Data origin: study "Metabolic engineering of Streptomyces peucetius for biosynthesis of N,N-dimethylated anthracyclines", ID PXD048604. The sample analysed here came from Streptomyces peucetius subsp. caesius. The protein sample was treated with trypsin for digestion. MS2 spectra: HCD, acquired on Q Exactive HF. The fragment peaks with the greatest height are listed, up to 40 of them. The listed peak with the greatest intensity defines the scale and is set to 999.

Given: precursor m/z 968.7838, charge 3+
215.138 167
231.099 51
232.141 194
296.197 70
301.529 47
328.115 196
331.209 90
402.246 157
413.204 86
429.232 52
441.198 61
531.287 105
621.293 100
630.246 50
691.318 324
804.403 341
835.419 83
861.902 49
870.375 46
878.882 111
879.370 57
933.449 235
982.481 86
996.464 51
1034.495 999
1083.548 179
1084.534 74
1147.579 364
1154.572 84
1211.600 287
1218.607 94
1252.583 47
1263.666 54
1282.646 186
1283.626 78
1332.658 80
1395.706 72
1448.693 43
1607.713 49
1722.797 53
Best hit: LTVDGTAGHGSMTNNDNAITELC(+57.02)EAVGR picked at isotope +1
Probability correct: 0.80
Not ruled out: LTVDGTAGHGSMTNDDNAITELC(+57.02)EAVGR [0.10]
Another sequence also explains some of the peaks.
Observed mass: 2903.330 Da (M+1 peak)
Labelled peaks for the leading candidate:
1034.495 y9
1147.579 y10
804.403 y7
691.318 y6
933.449 y8
232.141 y2
215.138 b2
402.246 y4
878.882 b18++
531.287 y5
1218.607 y11
331.209 y3
1332.658 y12
296.197 b3-H2O
429.232 b4
231.099 int. TE
870.375 b18-NH3++
Likely interfering peptide: ITPDDLAGATFTISNTGSR (2+, m/z 968.99): y6 621.293, y10 1083.548, y12 1211.600, y13 1282.646